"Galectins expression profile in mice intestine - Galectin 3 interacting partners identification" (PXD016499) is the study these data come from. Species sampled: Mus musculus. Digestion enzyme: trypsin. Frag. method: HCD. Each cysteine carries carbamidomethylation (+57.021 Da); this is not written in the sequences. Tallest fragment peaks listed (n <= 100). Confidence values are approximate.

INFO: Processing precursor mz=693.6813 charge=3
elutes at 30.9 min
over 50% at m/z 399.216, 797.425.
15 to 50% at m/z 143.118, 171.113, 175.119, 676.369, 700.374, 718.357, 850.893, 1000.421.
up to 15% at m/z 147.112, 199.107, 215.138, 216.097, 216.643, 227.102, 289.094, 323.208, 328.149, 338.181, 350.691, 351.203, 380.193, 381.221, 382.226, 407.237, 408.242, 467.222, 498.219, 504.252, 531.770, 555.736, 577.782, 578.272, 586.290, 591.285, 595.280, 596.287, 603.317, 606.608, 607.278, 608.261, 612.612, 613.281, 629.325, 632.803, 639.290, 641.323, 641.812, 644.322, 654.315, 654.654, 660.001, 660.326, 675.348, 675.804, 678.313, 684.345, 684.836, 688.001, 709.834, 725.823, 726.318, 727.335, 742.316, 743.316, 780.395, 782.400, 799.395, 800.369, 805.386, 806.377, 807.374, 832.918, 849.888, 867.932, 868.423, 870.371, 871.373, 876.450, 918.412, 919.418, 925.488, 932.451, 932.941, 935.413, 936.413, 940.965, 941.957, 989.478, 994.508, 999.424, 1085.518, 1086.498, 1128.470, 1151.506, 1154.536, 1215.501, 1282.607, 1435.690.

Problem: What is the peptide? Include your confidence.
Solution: TPESTKPGPVCQPPVSQNR, probability 0.99

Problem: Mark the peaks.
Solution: 171.113 [a2] | 175.119 [y1] | 199.107 [b2] | 216.097 [int(SQ)] | 227.102 [int(PE)] | 289.094 [int(CQ)] | 328.149 [b3] | 350.691 [y6^2] | 351.203 [int(PGPV)] | 399.216 [y7^2] | 498.219 [b5-18] | 504.252 [y4] | 577.782 [b11^2] | 586.290 [y5-17] | 603.317 [y5] | 632.803 [b12-18^2] | 639.290 [int(PGPVCQ)] | 641.323 [y11^2] | 641.812 [b12^2] | 644.322 [b6] | 660.001 [y18^3] | 688.001 [parent-17^3] | 700.374 [y6] | 709.834 [y13-17^2] | 718.357 [y13^2] | 780.395 [b8-18] | 782.400 [y14^2] | 797.425 [y7] | 832.918 [y15^2] | 867.932 [y16-17^2] | 876.450 [y16^2] | 925.488 [y8] | 932.451 [y17-17^2] | 940.965 [y17^2] | 989.478 [y18^2] | 994.508 [b10] | 1085.518 [y9] | 1154.536 [b11] | 1282.607 [b12] | 1435.690 [y13]